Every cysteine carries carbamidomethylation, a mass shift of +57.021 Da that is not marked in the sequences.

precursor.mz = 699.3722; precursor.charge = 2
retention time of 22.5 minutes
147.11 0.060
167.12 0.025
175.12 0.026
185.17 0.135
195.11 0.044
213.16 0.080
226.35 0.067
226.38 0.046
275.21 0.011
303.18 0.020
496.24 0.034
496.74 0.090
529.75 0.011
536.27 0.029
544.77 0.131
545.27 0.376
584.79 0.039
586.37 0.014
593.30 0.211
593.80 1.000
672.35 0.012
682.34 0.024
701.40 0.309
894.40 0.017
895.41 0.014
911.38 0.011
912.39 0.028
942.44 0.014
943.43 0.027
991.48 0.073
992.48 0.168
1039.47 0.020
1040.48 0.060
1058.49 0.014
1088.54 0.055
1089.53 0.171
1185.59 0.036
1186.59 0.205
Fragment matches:
- y10^2, 593.30
- a2, 185.17
- y9^2, 544.77
- b2, 213.16
- y8, 991.48
- y1, 147.11
- y9, 1088.54
- y10, 1185.59
- y8^2, 496.24
- y2, 275.21
Suggested sequence: VLPPPEEEMTKK, good
Peptide ends: one end was not made by the enzyme
Stretches of unproven order: V1-L2, P5-T10

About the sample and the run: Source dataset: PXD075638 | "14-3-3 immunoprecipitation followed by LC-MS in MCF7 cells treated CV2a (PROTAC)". The sample analysed here came from Homo sapiens. Peptides were generated by digestion with trypsin. Which instrument and fragmentation? Orbitrap Exploris 480 and HCD.